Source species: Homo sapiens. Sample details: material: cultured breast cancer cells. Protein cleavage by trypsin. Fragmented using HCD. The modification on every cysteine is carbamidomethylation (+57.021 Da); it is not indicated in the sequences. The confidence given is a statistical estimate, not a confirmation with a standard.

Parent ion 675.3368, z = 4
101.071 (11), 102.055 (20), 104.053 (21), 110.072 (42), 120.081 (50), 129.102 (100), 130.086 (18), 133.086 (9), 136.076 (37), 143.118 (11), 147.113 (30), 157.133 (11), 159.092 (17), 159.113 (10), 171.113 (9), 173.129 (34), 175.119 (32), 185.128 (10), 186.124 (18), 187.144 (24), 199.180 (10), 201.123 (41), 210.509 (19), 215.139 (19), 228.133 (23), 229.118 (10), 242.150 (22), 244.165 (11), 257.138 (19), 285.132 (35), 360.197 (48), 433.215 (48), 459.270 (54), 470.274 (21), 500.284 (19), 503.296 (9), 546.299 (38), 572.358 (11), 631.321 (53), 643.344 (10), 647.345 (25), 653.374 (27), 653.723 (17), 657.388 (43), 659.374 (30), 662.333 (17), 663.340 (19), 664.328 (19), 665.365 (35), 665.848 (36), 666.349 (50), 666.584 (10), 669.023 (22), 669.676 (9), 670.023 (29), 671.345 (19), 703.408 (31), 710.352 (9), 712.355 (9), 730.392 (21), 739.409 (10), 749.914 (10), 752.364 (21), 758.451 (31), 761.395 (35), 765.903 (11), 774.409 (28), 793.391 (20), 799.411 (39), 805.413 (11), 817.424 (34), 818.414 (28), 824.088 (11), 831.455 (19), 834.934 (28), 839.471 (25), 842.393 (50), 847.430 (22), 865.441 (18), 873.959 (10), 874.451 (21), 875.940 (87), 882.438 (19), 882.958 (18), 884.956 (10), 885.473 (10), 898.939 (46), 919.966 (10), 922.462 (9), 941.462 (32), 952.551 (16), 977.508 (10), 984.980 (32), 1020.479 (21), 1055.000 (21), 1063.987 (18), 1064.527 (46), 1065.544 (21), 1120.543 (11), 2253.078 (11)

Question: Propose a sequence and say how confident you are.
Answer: RTELMVSMGYTREEIQDSLVGQR
Chance of being right: 99%

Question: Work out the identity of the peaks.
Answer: 101.071 is Q immonium, 102.055 is E immonium, 104.053 is M immonium, 136.076 is Y immonium, 175.119 is y1+, 360.197 is y3+, 459.270 is y4+, 500.284 is b4+, 572.358 is y5+, 631.321 is b5+, 659.374 is y6+, 730.392 is b6+, 765.903 is y13++, 774.409 is y7+, 799.411 is b7-H2O+, 817.424 is b7+, 842.393 is b14++, 847.430 is y14++, 875.940 is y15++, 898.939 is b15++, 941.462 is y16++, 984.980 is y17++, 1020.479 is b17++, 1055.000 is b18-H2O++, 1063.987 is b18++, 1120.543 is b19++

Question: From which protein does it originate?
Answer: Serine/threonine-protein kinase MARK2 (MARK2, Q7KZI7), residues 328 to 350.

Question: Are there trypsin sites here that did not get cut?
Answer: 2, after R1 and R12.

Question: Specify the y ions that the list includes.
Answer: y1, y3, y4, y5, y6, y7, y13, y14, y15, y16 and y17.

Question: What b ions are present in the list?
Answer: b4, b5, b6, b7, b14, b15, b17, b18 and b19.